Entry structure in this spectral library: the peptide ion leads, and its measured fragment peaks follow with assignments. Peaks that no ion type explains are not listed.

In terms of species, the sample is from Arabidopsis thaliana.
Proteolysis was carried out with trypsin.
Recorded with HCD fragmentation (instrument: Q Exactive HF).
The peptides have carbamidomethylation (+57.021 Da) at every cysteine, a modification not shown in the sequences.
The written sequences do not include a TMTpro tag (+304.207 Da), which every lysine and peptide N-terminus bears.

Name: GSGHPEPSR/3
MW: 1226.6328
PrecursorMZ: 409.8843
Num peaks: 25
110.072 100 Imm-H
112.087 10 Imm-R-NH3
158.092 12 y1-NH3+
175.119 34 y1+
185.092 3 internal-PS
199.108 15 internal-PE-CO
227.103 8 internal-PE
245.125 4 y2-NH3+
293.153 5 y5++
305.214 9 intact tag
322.177 3 b4++
341.194 4 y3-H2O+
342.177 13 y3-NH3+
359.204 49 y3+
362.236 7 b1+
449.268 12 b2+
470.237 3 y4-H2O+
478.295 8 a3+
488.245 9 y4+
488.280 3 b3-H2O+
506.290 45 b3+
568.273 2 y5-NH3+
585.299 45 y5+
615.354 10 a4+
643.346 6 b4+
Est. probability: 99%

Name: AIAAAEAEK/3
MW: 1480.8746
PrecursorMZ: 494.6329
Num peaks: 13
102.056 46 Imm-E
281.680 9 y2-H2O++
305.215 38 intact tag
376.252 33 b1+
451.320 78 y1+
489.336 45 b2+
560.374 100 b3+
562.350 12 y2-H2O+
580.363 38 y2+
631.409 98 b4+
651.401 25 y3+
702.448 36 b5+
831.489 8 b6+
Est. probability: 99%

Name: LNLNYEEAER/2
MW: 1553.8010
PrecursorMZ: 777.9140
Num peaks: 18
102.056 14 Imm-E
112.088 14 Imm-R-NH3
136.076 40 Imm-Y
158.092 11 y1-NH3+
175.120 100 y1+
305.215 42 intact tag
375.200 23 y3+
390.301 11 a1+
418.300 30 b1+
504.242 19 y4+
532.343 16 b2+
645.423 12 b3+
759.470 20 b4+
768.907 18 precursor-H2O++
769.401 82 precursor-NH3++
796.353 9 y6+
893.365 9 y7-NH3+
1137.519 15 y9+
Est. probability: 90%

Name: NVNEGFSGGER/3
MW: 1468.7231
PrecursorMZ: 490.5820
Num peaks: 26
102.055 24 Imm-E
112.087 7 Imm-R-NH3
120.081 92 Imm-F
158.093 12 y1-NH3+
175.119 44 y1+
187.072 7 internal-EG
202.082 4 internal-SGG
226.082 6 internal-NE-H2O
244.093 9 internal-NE
305.214 26 intact tag
344.156 6 y3-NH3+
361.182 5 y3+
391.262 10 a1+
401.177 7 y4-NH3+
418.204 27 y4+
419.257 100 b1+
488.209 6 y5-NH3+
505.237 55 y5+
518.326 35 b2+
632.369 23 b3+
652.305 17 y6+
709.326 27 y7+
801.406 10 b5-NH3+
818.432 8 b5+
820.359 5 y8-H2O+
838.368 7 y8+
Est. probability: 99%